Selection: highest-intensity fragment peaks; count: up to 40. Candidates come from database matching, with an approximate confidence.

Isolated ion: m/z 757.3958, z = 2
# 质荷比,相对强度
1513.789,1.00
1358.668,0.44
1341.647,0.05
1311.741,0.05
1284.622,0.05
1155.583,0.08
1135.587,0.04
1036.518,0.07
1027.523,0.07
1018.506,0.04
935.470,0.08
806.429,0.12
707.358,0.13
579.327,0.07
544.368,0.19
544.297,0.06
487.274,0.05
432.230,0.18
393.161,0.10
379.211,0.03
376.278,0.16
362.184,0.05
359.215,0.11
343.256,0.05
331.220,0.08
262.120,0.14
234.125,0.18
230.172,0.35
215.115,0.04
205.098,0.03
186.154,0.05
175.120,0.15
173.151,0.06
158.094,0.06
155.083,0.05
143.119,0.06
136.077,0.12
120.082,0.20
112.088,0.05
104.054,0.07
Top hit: [+229.1629]-EQGYVETVFGR
Reliability: almost certain
Competing matches: n/a
Calculated monoisotopic mass: 1512.7775 Da
Mass error: -0.3 ppm
Share of listed intensity explained: 62%
Bond coverage: 9 of 10
From protein: DNA polymerase I (polA, Q0K851)
Taxon: Cupriavidus necator
Observed mass: 1512.777 Da
Fragment ions: 112.09 = immonium R-17; 120.08 = immonium F; 136.08 = immonium Y; 158.09 = y(1)-17; 175.12 = y(1); 215.12 = y(2)-17; 230.17 = intact tag; 331.22 = a(1); 359.22 = b(1); 362.18 = y(3)-17; 379.21 = y(3); 487.27 = b(2); 544.30 = b(3); 579.33 = y(5); 707.36 = b(4); 806.43 = b(5); 935.47 = b(6); 1018.51 = b(7)-18; 1027.52 = y(9); 1036.52 = b(7); 1135.59 = b(8); 1155.58 = y(10); 1513.79 = precursor

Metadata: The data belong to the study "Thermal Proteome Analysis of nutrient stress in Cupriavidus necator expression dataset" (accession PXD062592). Biological source: Cupriavidus necator H16. The sample: strain: H16; material: cells. Digestion of the proteins employed trypsin. Measurements were performed with Q Exactive as the instrument. Where isotope peaks gave a fragment's charge, it was converted to its singly charged m/z.